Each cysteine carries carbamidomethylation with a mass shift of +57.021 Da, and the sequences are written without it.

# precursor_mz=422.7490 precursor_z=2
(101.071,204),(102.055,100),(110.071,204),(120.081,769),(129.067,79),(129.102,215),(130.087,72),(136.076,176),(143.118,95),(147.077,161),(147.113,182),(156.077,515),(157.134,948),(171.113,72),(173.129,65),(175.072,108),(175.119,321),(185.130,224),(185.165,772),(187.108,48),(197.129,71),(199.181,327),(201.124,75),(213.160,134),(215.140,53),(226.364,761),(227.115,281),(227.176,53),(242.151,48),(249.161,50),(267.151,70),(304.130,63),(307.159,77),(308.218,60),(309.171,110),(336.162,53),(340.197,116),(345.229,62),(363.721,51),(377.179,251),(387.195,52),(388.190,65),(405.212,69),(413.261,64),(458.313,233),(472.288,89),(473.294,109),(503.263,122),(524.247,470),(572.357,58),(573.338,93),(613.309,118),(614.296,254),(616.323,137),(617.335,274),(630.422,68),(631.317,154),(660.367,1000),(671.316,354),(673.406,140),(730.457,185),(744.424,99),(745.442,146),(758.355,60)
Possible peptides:
1. AISDLAVR - confident
Formula: C36H65N11O12
Calculated monoisotopic mass: 843.4814 Da
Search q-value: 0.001
Order taken from the database: A1-I2, A6-V7
Peak identities: 157.13 is a2; 175.12 is y1; 185.13 is b2; 345.23 is y3; 387.20 is b4; 458.31 is y4; 573.34 is y5; 660.37 is y6

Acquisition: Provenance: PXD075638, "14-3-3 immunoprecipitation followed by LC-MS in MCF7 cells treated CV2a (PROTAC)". Origin (species): Homo sapiens. The peptides result from digestion with trypsin. Run on Orbitrap Exploris 480, fragmented with HCD.